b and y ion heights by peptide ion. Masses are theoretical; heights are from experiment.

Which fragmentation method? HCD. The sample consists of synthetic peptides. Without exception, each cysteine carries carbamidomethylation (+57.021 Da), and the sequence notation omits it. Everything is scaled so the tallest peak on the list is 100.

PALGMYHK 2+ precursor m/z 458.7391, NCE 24
147.113 = 14 "y1"
169.097 = 75 "b2"
282.181 = 16 "b3"
284.172 = 11 "y2"
339.203 = 2 "b4"
374.694 = 5 "y6(2+)"
385.686 = 8 "b7(2+)"
410.213 = 5 "y7(2+)"
447.235 = 8 "y3"
470.243 = 2 "b5"
578.276 = 5 "y4"
633.307 = 5 "b6"
635.297 = 48 "y5"
748.381 = 100 "y6"
770.365 = 12 "b7"
819.418 = 69 "y7"

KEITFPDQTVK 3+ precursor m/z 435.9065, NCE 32
147.113 = 22 "y1"
246.181 = 10 "y2"
258.145 = 23 "b2"
344.187 = 81 "y6(2+)"
347.229 = 15 "y3"
371.229 = 17 "b3"
472.277 = 64 "b4"
475.287 = 24 "y4"
589.309 = 2 "y10(2+)"
590.314 = 56 "y5"
619.345 = 24 "b5"
687.367 = 100 "y6"
834.436 = 2 "y7"

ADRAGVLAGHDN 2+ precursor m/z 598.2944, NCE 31
133.061 = 9 "y1"
248.088 = 7 "y2"
343.172 = 10 "b3"
385.147 = 17 "y3"
442.168 = 20 "y4"
474.754 = 34 "b10(2+)"
505.262 = 17 "y10(2+)"
513.205 = 12 "y5"
532.268 = 100 "b11(2+)"
562.776 = 2 "y11(2+)"
570.299 = 13 "b6"
626.289 = 8 "y6"
683.383 = 18 "b7"
754.421 = 30 "b8"
782.379 = 3 "y8"
811.442 = 57 "b9"
853.416 = 4 "y9"
948.501 = 6 "b10"

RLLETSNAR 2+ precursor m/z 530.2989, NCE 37
175.119 = 100 "y1"
246.156 = 7 "y2"
270.192 = 4 "b2"
360.199 = 3 "y3"
383.277 = 9 "b3"
447.231 = 7 "y4"
512.319 = 28 "b4"
548.279 = 32 "y5"
613.367 = 14 "b5"
677.321 = 19 "y6"
700.399 = 20 "b6"
790.405 = 45 "y7"
814.442 = 39 "b7"
885.479 = 16 "b8"
903.489 = 51 "y8"

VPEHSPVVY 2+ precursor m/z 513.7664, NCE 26
182.081 = 91 "y1"
197.128 = 2 "b2"
281.150 = 40 "y2"
324.161 = 6 "b6(2+)"
373.695 = 27 "b7(2+)"
423.229 = 14 "b8(2+)"
463.230 = 3 "b4"
464.232 = 7 "y8(2+)"
477.271 = 2 "y4"
550.262 = 12 "b5"
647.315 = 10 "b6"
746.383 = 100 "b7"
845.452 = 60 "b8"
927.457 = 5 "y8"

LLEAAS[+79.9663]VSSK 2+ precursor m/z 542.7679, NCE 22
147.113 = 16 "y1"
227.175 = 80 "b2"
234.145 = 3 "y2"
321.177 = 9 "y3"
356.218 = 17 "b3"
427.255 = 8 "b4"
429.684 = 6 "y8(2+)"
486.226 = 24 "y9(2+)"
498.292 = 2 "b5"
587.244 = 8 "y5"
658.281 = 15 "y6"
729.318 = 38 "y7"
858.360 = 100 "y8"
971.445 = 15 "y9"

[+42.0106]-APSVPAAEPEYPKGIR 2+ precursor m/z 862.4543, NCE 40
175.119 = 21 "y1"
211.108 = 17 "b2"
288.203 = 2 "y2"
298.140 = 18 "b3"
345.224 = 10 "y3"
397.208 = 1 "b4"
473.319 = 3 "y4"
480.269 = 10 "y8(2+)"
570.372 = 34 "y5"
615.828 = 1 "y11(2+)"
664.354 = 3 "y12(2+)"
733.436 = 41 "y6"
757.404 = 2 "y14(2+)"
862.478 = 7 "y7"
959.531 = 100 "y8"
1088.573 = 10 "y9"
1159.611 = 12 "y10"
1230.648 = 10 "y11"
1327.700 = 88 "y12"
1426.769 = 1 "y13"
1513.801 = 1 "y14"

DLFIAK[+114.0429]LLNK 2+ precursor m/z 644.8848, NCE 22
147.113 = 18 "y1"
229.118 = 32 "b2"
261.156 = 25 "y2"
374.240 = 14 "y3"
376.187 = 74 "b3"
489.271 = 29 "b4"
530.829 = 51 "y8(2+)"
729.462 = 28 "y5"
800.499 = 100 "y6"
802.446 = 20 "b6"
913.583 = 58 "y7"
1028.614 = 41 "b8"

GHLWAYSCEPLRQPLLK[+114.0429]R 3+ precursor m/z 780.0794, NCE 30
175.119 = 7 "y1"
195.088 = 73 "b2"
308.172 = 43 "b3"
494.251 = 5 "b4"
565.288 = 6 "b5"
617.891 = 10 "y9(2+)"
728.352 = 1 "b6"
740.478 = 4 "y5"
762.427 = 6 "y11(2+)"
805.943 = 11 "y12(2+)"
868.536 = 2 "y6"
887.475 = 33 "y13(2+)"
922.994 = 52 "y14(2+)"
1016.033 = 100 "y15(2+)"
1072.575 = 63 "y16(2+)"

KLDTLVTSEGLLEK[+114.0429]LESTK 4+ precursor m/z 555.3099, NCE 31
147.113 = 12 "y1"
248.160 = 6 "y2"
335.193 = 23 "y3"
335.710 = 5 "b6(2+)"
357.213 = 6 "b3"
386.234 = 7 "b7(2+)"
410.232 = 6 "y6(2+)"
458.261 = 22 "b4"
464.235 = 26 "y4"
474.753 = 6 "y7(2+)"
516.942 = 4 "y13(3+)"
531.295 = 19 "y8(2+)"
571.345 = 100 "b5"
577.319 = 27 "y5"
587.838 = 6 "y9(2+)"
616.348 = 28 "y10(2+)"
670.413 = 39 "b6"
680.870 = 18 "y11(2+)"
691.376 = 4 "b18(3+)"
724.386 = 37 "y12(2+)"
771.461 = 5 "b7"
774.909 = 52 "y13(2+)"
819.457 = 20 "y6"
821.457 = 5 "b14(2+)"
824.444 = 9 "y14(2+)"
948.500 = 36 "y7"
1061.584 = 28 "y8"
1231.689 = 9 "y10"

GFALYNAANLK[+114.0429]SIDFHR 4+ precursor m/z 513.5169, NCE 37
156.593 = 2 "y2(2+)"
175.119 = 32 "y1"
205.097 = 58 "b2"
230.127 = 5 "y3(2+)"
276.134 = 27 "b3"
312.178 = 26 "y2"
459.246 = 44 "y3"
508.767 = 11 "y7(2+)"
565.309 = 9 "y8(2+)"
574.273 = 44 "y4"
622.331 = 10 "y9(2+)"
657.849 = 7 "y10(2+)"
687.357 = 24 "y5"
693.368 = 10 "y11(2+)"
750.389 = 4 "y12(2+)"
774.389 = 100 "y6"
1016.527 = 39 "y7"
1129.611 = 13 "y8"
1243.654 = 15 "y9"
1314.691 = 7 "y10"
1385.728 = 3 "y11"

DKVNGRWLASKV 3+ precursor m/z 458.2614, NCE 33
118.086 = 58 "y1"
244.129 = 53 "b2"
246.181 = 32 "y2"
333.213 = 13 "y3"
335.685 = 5 "b6(2+)"
343.198 = 26 "b3"
404.250 = 13 "y4"
428.725 = 5 "b7(2+)"
430.261 = 34 "y7(2+)"
458.772 = 26 "y8(2+)"
485.267 = 8 "b8(2+)"
515.793 = 100 "y9(2+)"
517.334 = 5 "y5"
520.785 = 21 "b9(2+)"
564.301 = 11 "b10(2+)"
565.327 = 82 "y10(2+)"
628.349 = 18 "b11(2+)"
670.363 = 11 "b6"
703.414 = 3 "y6"
916.536 = 5 "y8"
969.526 = 5 "b8"
1030.579 = 16 "y9"
1040.564 = 13 "b9"
1127.596 = 3 "b10"

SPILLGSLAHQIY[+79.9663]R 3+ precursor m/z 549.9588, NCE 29
175.119 = 5 "y1"
185.092 = 25 "b2"
298.176 = 26 "b3"
398.679 = 5 "y5(2+)"
411.260 = 15 "b4"
418.149 = 3 "y2"
434.197 = 11 "y6(2+)"
524.344 = 5 "b5"
531.233 = 4 "y3"
534.255 = 14 "y8(2+)"
562.766 = 70 "y9(2+)"
619.308 = 96 "y10(2+)"
659.291 = 10 "y4"
675.850 = 100 "y11(2+)"
732.392 = 42 "y12(2+)"
796.350 = 15 "y5"
867.387 = 14 "y6"
1124.525 = 10 "y9"